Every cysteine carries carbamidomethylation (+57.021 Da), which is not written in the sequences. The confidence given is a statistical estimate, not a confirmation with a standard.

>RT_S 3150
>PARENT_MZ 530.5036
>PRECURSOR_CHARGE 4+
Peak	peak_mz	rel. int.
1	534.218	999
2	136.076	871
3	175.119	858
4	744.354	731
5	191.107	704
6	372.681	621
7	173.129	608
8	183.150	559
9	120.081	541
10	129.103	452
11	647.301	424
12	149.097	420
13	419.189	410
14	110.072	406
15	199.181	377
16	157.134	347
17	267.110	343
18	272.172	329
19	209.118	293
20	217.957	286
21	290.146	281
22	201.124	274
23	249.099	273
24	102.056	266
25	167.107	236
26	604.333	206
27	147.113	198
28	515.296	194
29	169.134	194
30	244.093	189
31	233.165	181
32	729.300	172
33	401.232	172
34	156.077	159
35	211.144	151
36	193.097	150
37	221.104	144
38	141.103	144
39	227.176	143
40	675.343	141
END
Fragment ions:
y1	175.119
y2	290.146
y3	419.189
y4	534.218
y5	647.301
y6	744.354
y6++	372.681
b2	267.110
b6	729.300
b2-H2O	249.099
a1	102.056
IP-CO internal	183.150
IP internal	211.144
imm H	110.072
imm F	120.081
imm Y	136.076
Putative peptide: EHNSNFK[GG]AGYIPIDEDR (0.99)
Calculated mass: 2117.9766 Da; Bonds covered: 8 of 16; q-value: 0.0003; From protein: Beta-sarcoglycan (SGCB, Q16585); Location: 35-51

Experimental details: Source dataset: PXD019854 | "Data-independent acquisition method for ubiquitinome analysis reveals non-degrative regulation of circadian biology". The origin of the sample is Homo sapiens. Conditions of this sample: strain: U2OS; material: cells; treatment: MG132 (proteasome inhibitor); dose: 10 µM; time: 4 h; medium: DMEM with 10% fetal bovine serum; extract: diGly (K-ε-GG) antibody enrichment; fraction: pool P2. Digestion enzyme: trypsin. Measured on Q Exactive (HCD).